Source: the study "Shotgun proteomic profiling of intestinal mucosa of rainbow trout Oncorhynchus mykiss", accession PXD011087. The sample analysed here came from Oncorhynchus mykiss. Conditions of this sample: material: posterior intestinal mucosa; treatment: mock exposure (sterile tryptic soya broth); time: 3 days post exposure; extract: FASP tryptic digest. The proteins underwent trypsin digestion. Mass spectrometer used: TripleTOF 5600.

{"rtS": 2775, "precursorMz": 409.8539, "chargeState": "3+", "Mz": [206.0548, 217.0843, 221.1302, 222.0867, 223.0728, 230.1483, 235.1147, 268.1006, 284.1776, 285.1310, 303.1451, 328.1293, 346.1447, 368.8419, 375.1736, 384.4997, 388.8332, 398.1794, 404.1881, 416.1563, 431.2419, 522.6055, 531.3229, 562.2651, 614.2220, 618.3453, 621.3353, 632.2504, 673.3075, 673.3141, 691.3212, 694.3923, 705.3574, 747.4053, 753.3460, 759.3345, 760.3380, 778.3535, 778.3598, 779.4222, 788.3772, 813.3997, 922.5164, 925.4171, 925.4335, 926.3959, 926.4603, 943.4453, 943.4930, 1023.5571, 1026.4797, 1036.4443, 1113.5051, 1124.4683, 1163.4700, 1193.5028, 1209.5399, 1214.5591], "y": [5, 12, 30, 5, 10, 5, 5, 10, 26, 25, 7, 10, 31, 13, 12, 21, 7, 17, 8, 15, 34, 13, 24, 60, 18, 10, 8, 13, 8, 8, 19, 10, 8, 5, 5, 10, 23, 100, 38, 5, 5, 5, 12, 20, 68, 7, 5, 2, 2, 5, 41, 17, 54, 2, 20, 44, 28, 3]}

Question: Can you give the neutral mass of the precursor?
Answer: With 1.00728 as the proton mass, (m/z − 1.00728) × 3 = 1226.540 Da.

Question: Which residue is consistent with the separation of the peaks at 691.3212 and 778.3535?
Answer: The residue matching the gap of 87.0323 is serine (S), residue mass 87.0320.

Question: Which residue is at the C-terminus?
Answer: That is lysine (K).

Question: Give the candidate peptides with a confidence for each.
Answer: NSTFSEMFHK
Probability correct: 0.99

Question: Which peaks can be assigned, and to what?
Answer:
ion	m/z
y3	431.2419
y5-H2O	673.3141
y5	691.3212
y6-H2O	760.3380
y6	778.3535
y7	925.4171
y8	1026.4797
y9	1113.5051

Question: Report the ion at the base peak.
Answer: m/z 778.3535 is labelled y6, which refers to the last 6 residues (SEMFHK), charge 1+.

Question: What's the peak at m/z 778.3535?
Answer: That's y6 at m/z 778.3535, in other words the last 6 residues (SEMFHK), charge 1+.

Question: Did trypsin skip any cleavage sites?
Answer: Missed cleavages: none.

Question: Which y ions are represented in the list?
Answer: y3, y5, y6, y7, y8 and y9.